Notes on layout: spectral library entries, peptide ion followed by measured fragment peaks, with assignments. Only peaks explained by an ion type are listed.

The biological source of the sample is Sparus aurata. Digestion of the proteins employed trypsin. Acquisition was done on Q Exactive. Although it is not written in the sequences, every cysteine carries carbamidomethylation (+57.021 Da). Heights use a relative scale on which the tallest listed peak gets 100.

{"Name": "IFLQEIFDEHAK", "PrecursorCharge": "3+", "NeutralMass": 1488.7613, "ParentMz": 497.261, "peaks": [[110.07,26,"immonium H"],[120.08,100,"immonium F"],[129.10,28,"y1-H2O"],[130.09,12,"y1-NH3"],[147.11,18,"y1"],[201.12,11,"y2-NH3"],[218.15,6,"y2"],[233.16,41,"a2"],[242.15,14,"int LQ"],[258.11,9,"int QE"],[261.16,20,"b2"],[355.21,11,"y3"],[371.19,9,"int LQE"],[484.25,9,"y4"],[549.76,9,"y9-H2O++"],[599.27,13,"y5"],[746.34,26,"y6"],[859.42,10,"y7"],[988.47,15,"y8"],[1099.50,7,"y9-NH3"]]}
Chance of being right: 99%